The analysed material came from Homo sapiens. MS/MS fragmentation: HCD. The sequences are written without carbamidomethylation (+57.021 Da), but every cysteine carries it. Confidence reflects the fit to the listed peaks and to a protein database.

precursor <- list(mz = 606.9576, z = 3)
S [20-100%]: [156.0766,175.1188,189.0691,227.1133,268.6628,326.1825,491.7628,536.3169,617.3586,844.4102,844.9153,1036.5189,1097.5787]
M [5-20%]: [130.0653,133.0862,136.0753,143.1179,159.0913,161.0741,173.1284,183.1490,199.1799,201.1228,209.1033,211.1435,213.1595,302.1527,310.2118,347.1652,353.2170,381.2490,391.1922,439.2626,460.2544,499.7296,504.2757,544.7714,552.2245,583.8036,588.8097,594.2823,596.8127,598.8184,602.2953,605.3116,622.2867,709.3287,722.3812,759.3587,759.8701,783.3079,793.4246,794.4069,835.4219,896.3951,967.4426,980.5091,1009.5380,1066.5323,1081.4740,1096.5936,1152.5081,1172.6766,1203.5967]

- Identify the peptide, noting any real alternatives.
  - MGLNAEHSWADAPIVAH (firm, 99%)

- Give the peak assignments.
  y1 (156.0766), immonium W (159.0913), a2 (161.0741), b2 (189.0691), y2-H2O (209.1033), y2 (227.1133), y5++ (268.6628), b3 (302.1527), int(PIV) (310.2118), y3 (326.1825), int(APIV) (381.2490), y4 (439.2626), y5 (536.3169), y11++ (602.2953), y7 (722.3812), y14++ (759.3587), y8 (793.4246), y16++ (844.4102), y16++ 13C (844.9153), y10 (1066.5323), y11 (1203.5967)

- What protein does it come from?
  Carnitine O-palmitoyltransferase 1, liver isoform (CPT1A, P50416), residues 467 to 483.